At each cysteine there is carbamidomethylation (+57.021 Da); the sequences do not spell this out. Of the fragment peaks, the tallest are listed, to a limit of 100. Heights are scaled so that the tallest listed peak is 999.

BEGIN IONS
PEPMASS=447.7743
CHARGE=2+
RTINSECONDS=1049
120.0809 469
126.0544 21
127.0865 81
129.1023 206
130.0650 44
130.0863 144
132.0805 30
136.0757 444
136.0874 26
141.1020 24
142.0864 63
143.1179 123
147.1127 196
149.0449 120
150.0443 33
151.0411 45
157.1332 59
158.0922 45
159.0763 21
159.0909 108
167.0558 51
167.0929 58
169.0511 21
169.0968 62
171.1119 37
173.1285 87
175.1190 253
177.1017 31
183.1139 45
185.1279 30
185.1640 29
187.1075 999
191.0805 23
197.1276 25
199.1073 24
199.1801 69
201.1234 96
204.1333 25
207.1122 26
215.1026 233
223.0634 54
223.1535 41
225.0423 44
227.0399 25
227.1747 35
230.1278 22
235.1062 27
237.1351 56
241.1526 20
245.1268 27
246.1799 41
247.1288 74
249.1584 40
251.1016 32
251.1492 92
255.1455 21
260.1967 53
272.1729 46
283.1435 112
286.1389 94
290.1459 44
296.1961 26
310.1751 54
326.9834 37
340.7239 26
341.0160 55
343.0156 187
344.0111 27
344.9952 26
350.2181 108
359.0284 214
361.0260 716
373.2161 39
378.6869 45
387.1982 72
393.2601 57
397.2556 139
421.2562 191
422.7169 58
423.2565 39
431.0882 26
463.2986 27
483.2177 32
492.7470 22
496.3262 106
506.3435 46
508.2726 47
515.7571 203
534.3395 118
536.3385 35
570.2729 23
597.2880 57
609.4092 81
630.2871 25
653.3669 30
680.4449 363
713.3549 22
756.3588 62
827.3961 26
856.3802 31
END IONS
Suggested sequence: DVALVHIK (99%)
Modifications: none
Chemical formula: C41H71N11O11
Monoisotopic mass: 893.5335 Da
Mass error: +0.7 ppm
Matched intensity: 33%
Bonds covered: 6 of 7
Order not shown by the fragments: D1-V2
What each peak is: 147.1127 is y1 | 260.1967 is y2 | 397.2556 is y3 | 496.3262 is y4 | 609.4092 is y5 | 680.4449 is y6 | 340.7239 is y6(2+) | 215.1026 is b2 | 286.1389 is b3 | 129.1023 is y1-18 | 130.0863 is y1-17 | 187.1075 is a2 | 350.2181 is int LVH | 421.2562 is int ALVH

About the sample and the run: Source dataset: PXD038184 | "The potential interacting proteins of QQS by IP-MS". Biological source: Arabidopsis thaliana. Conditions of this sample: material: anthers; time: flower stage 12-15; extract: immunoprecipitate. Enzymatic digestion was performed using trypsin. Run on LTQ, fragmented with HCD.